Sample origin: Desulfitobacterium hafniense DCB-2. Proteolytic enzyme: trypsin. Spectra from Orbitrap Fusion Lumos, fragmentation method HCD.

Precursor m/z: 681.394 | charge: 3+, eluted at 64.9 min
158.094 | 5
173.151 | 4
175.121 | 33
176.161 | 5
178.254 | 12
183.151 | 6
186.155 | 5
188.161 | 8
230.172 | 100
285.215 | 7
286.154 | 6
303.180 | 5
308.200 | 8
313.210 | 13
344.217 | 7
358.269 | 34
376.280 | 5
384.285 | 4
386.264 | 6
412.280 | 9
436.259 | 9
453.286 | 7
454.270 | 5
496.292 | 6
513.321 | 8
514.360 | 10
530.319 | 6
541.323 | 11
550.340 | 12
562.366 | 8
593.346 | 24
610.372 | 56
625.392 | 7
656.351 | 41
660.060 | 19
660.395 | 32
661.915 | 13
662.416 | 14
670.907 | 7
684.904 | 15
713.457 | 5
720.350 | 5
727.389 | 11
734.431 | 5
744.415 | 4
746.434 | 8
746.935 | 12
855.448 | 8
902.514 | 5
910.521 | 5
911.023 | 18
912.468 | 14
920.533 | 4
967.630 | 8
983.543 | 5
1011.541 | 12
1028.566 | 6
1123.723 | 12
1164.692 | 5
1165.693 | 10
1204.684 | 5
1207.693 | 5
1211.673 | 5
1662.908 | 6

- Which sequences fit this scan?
  [+229.1629]-M[+15.9949]VEDAQGVK[+229.1629]PPIQR
Probability: 99%

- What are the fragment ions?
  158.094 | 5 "y1-NH3+"
173.151 | 4 "unassigned"
175.121 | 33 "y1+"
176.161 | 5 "unassigned"
178.254 | 12 "unassigned"
183.151 | 6 "unassigned"
186.155 | 5 "unassigned"
188.161 | 8 "unassigned"
230.172 | 100 "tag ion"
285.215 | 7 "unassigned"
286.154 | 6 "y2-NH3+"
303.180 | 5 "y2+"
308.200 | 8 "int. PPI"
313.210 | 13 "unassigned"
344.217 | 7 "unassigned"
358.269 | 34 "unassigned"
376.280 | 5 "unassigned"
384.285 | 4 "unassigned"
386.264 | 6 "unassigned"
412.280 | 9 "b2-CH4SO+"
436.259 | 9 "int. PPIQ"
453.286 | 7 "unassigned"
454.270 | 5 "unassigned"
496.292 | 6 "y4-NH3+"
513.321 | 8 "y4+"
514.360 | 10 "int. GVK[+229.1629]"
530.319 | 6 "unassigned"
541.323 | 11 "b3-CH4SO+"
550.340 | 12 "unassigned"
562.366 | 8 "y8++"
593.346 | 24 "y5-NH3+"
610.372 | 56 "y5+"
625.392 | 7 "unassigned"
656.351 | 41 "b4-CH4SO+"
660.060 | 19 "precursor-CH4SO+++"
660.395 | 32 "precursor-CH4SO+++ iso1"
661.915 | 13 "y10++"
662.416 | 14 "y10++ iso1"
670.907 | 7 "unassigned"
684.904 | 15 "unassigned"
713.457 | 5 "unassigned"
720.350 | 5 "b4+"
727.389 | 11 "b5-CH4SO+"
734.431 | 5 "unassigned"
744.415 | 4 "unassigned"
746.434 | 8 "unassigned"
746.935 | 12 "unassigned"
855.448 | 8 "b6-CH4SO+"
902.514 | 5 "unassigned"
910.521 | 5 "unassigned"
911.023 | 18 "unassigned"
912.468 | 14 "b7-CH4SO+"
920.533 | 4 "unassigned"
967.630 | 8 "y6+"
983.543 | 5 "unassigned"
1011.541 | 12 "b8-CH4SO+"
1028.566 | 6 "unassigned"
1123.723 | 12 "y8+"
1164.692 | 5 "unassigned"
1165.693 | 10 "unassigned"
1204.684 | 5 "unassigned"
1207.693 | 5 "unassigned"
1211.673 | 5 "unassigned"
1662.908 | 6 "unassigned"

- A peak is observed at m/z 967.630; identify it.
  m/z: 967.630 | Ion: y6+ | Description: the last 6 residues (KPPIQR), charge 1+